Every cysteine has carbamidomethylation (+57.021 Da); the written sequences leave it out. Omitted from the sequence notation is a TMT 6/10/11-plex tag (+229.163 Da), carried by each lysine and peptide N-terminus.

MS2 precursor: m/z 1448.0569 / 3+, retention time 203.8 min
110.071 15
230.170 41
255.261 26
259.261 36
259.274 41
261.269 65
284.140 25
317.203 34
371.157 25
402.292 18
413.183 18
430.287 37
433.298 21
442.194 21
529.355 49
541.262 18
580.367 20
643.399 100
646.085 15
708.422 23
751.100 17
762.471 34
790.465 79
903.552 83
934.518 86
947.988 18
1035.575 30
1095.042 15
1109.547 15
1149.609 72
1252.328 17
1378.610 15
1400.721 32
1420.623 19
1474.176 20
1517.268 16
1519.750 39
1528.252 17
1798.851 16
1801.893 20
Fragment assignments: y2 +GK at 433.298, y3 +F at 580.367, y4 +Q at 708.422, y6 +PE at 934.518, y7 +T at 1035.575, y10 +HVE at 1400.721, b1 +S at 317.203, b2 +L at 430.287, b3 +V at 529.355, b4 +N at 643.399, b5 +F at 790.465, b6 +L at 903.552, b8 +MD at 1149.609, b12 at 1519.750, a2 at 402.292, a5 at 762.471, PW internal at 284.140, DPTG internal at 371.157, PWE internal at 413.183, PTAGD internal at 442.194, PTAGDV internal at 541.262, immonium H at 110.071, cleaved tag at 230.170
Peptide: SLVNFLMDPTGDIPWEEEPTAGDVVHVETPEQFGK
Est. probability: 0.90
Alternative assignments: -
Modified residues: only the fixed ones | Theoretical neutral mass: 4341.1557 Da | Mass error: -1.6 ppm | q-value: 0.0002 | Protein match: Protein disulfide isomerase family A, member 5 (MGAL_10B065086, A0A8B6DHP6) | Organism: Mytilus galloprovincialis | Neutral mass: 4341.149 Da

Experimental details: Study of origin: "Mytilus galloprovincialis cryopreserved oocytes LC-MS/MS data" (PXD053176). Sample: Mytilus galloprovincialis. Experimental condition: material: oocytes; multiplexed conditions: seawater control, DMSO 1.5 M, ethylene glycol 1.5 M, each cryoprotectant with flash freezing or monitored slow freezing; fraction: 5. The digest was prepared with trypsin. The instrument was LTQ Orbitrap Elite.